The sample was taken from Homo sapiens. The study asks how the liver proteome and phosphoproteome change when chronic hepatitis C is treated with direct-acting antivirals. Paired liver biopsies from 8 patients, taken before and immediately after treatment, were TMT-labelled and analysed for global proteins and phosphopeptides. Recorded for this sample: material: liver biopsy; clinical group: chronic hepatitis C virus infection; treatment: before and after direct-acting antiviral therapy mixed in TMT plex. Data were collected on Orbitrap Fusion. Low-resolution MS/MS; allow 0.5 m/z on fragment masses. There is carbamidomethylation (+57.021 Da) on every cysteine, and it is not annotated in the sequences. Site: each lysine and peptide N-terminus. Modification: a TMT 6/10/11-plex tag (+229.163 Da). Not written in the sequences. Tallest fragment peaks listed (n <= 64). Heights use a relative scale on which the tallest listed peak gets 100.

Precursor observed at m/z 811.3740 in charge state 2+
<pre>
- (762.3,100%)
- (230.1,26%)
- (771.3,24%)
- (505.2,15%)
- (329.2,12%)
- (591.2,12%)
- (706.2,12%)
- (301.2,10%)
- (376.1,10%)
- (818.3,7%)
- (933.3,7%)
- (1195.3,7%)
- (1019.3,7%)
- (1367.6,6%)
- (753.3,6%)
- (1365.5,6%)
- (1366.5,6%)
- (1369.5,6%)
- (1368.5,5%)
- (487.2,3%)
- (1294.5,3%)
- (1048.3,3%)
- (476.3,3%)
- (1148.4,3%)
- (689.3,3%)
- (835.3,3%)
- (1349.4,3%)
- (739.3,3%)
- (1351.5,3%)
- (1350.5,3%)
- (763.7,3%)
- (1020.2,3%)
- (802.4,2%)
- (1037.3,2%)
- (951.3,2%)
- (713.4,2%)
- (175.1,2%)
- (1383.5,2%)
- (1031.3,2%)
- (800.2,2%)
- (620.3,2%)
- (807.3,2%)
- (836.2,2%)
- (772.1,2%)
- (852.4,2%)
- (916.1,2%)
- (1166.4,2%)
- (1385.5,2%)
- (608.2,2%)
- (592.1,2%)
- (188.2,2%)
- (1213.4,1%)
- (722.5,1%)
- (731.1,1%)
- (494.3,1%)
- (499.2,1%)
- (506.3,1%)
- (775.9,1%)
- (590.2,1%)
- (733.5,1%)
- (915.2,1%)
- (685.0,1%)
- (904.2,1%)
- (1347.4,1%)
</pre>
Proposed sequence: VFDDES(ph)DEK
Probability correct: 99%
Elemental formula: C61[13C]8H107N12[15N]2O28P
Mass error: +0.5 ppm
Explained intensity: 61%
Source protein: 17S U2 SnRNP complex component HTATSF1 (HTATSF1, O43719)
Position in protein: 637-645
Taxon: Homo sapiens
Observed mass: 1620.733 Da
Explained peaks: 376.1 y1 +K; 505.2 y2 +E; 620.3 y3 +D; 329.2 b1 +V; 476.3 b2 +F; 591.2 b3 +D; 706.2 b4 +D; 835.3 b5 +E; 487.2 y2-H2O; 689.3 y4-H3PO4; 818.3 y5-H3PO4; 933.3 y6-H3PO4; 1048.3 y7-H3PO4; 1195.3 y8-H3PO4; 1019.3 b7-H3PO4; 1148.4 b8-H3PO4; 301.2 a1; 762.3 parent-H3PO4^2; 802.4 parent-H2O^2; 506.3 y2 iso1; 592.1 b3 iso1; 836.2 b5 iso1; 1020.2 b7-H3PO4 iso1